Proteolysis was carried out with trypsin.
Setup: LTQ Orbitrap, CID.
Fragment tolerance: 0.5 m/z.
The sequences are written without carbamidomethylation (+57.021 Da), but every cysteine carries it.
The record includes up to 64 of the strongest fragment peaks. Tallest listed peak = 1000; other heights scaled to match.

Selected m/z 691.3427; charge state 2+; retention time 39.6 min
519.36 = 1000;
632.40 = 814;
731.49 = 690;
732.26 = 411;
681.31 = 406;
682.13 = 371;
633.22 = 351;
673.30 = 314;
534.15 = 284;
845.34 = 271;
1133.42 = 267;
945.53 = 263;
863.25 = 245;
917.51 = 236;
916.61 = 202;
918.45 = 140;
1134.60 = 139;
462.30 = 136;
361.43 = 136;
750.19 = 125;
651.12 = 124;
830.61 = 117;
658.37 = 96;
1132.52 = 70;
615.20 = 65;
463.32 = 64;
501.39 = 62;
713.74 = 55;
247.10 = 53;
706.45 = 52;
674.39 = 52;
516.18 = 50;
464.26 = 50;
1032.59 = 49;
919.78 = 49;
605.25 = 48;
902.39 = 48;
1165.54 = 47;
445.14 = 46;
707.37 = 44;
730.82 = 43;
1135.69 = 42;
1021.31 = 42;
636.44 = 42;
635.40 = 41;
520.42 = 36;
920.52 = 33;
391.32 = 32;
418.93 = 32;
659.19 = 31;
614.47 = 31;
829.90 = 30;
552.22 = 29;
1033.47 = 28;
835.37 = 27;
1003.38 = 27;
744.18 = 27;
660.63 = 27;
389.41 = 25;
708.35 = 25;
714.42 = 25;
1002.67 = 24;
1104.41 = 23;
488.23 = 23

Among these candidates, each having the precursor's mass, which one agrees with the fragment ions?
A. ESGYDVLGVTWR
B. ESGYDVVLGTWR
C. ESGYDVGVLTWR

Option B, ESGYDVVLGTWR.

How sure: 99%
Peak assignments: 361.43 (y2), 462.30 (y3), 501.39 (y4-H2O), 519.36 (y4), 520.42 (y4 iso1), 534.15 (b5-H2O), 552.22 (b5), 614.47 (y5-H2O), 632.40 (y5), 633.22 (y5 iso1), 651.12 (b6), 714.42 (y6-NH3), 731.49 (y6), 750.19 (b7), 830.61 (y7), 845.34 (b8-H2O), 863.25 (b8), 902.39 (b9-H2O), 920.52 (b9), 945.53 (y8), 1003.38 (b10-H2O), 1165.54 (y10)